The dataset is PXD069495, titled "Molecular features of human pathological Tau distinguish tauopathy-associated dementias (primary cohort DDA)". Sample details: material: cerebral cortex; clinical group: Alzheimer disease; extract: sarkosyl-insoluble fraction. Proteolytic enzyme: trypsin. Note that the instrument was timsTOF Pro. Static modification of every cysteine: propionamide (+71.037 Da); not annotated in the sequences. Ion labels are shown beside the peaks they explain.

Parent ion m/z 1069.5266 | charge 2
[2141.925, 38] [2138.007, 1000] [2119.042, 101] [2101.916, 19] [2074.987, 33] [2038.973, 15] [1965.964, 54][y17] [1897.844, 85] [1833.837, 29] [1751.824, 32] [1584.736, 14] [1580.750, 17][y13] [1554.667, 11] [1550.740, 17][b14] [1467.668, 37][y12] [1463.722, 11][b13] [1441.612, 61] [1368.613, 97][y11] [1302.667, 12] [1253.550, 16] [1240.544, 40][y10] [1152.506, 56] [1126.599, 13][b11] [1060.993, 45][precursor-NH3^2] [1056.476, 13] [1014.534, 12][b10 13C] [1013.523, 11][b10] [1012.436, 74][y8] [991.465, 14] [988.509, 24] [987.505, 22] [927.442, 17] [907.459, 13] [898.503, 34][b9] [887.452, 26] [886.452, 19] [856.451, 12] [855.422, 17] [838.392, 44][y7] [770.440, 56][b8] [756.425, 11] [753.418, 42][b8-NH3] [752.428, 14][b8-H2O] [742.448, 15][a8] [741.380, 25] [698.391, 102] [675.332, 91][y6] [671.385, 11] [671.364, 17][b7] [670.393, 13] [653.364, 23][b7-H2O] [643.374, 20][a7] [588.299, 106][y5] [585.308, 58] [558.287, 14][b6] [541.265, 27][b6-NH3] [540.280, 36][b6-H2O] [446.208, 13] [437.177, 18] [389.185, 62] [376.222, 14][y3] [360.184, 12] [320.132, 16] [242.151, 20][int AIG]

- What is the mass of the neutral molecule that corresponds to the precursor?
  2137.039 Da, where the mass equals 2 times (m/z − 1.00728).

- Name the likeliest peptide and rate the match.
  TAIGNTLVQDICYSPDTQK (firm, 99%)

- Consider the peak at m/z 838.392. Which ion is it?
  The ion observed at m/z 838.392 is y7. It represents the last 7 residues (YSPDTQK), charge 1+.

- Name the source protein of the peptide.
  Phenazine biosynthesis-like domain-containing protein (PBLD, P30039), residues 142 to 160.

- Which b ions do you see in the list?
  b6, b7, b8, b9, b10, b11, b13 and b14.

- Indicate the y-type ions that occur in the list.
  y3, y5, y6, y7, y8, y10, y11, y12, y13 and y17.